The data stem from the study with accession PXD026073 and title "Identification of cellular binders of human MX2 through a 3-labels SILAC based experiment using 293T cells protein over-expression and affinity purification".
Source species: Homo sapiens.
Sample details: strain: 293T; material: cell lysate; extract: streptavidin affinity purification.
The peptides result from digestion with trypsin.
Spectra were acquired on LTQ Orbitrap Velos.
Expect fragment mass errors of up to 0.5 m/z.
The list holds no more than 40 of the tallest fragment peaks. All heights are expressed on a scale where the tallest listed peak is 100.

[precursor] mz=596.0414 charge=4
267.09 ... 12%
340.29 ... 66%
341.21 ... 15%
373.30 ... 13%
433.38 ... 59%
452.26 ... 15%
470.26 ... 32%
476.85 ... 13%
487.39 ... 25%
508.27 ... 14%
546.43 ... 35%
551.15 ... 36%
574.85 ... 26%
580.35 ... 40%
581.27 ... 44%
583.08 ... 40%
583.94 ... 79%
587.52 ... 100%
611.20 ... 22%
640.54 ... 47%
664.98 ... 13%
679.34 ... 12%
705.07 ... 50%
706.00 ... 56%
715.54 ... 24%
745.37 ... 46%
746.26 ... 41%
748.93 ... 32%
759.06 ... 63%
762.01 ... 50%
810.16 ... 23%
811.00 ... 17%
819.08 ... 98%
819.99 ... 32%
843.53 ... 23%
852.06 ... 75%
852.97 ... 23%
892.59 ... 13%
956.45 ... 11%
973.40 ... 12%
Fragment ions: y4 (470.26), y6 (745.37), y6 2+ (373.30), y8 (973.40), y8 2+ (487.39), y11 2+ (664.98), y12 2+ (715.54), y13 2+ (759.06), y14 2+ (852.06), y15 3+ (611.20), y17 3+ (706.00), y18 3+ (748.93), b2 (267.09), b4 (551.15), b5 (679.34), b5 2+ (340.29), b6 2+ (433.38), b7 2+ (476.85), b9 2+ (583.94), b10 2+ (640.54), b11 2+ (705.07), b12 2+ (762.01), b12 3+ (508.27), b13 2+ (819.08), b13 3+ (546.43), b14 2+ (892.59), y4-H2O (452.26), b9-H2O 2+ (574.85), b13-H2O 2+ (810.16), b15 2+ or y8-NH3 (956.45)
Best match: HEFHKWSTIIENNFQEGHK, 0.99
Elemental formula: C108H153N31O31 | Calculated monoisotopic mass: 2380.1349 Da | Matched intensity: 74% | Backbone bonds with an ion: 14 of 18 | From protein: Interferon-induced GTP-binding protein Mx1 (MX1, P20591) | Neutral mass: 2380.136 Da | Order not shown by the fragments: F3-H4, E16-K19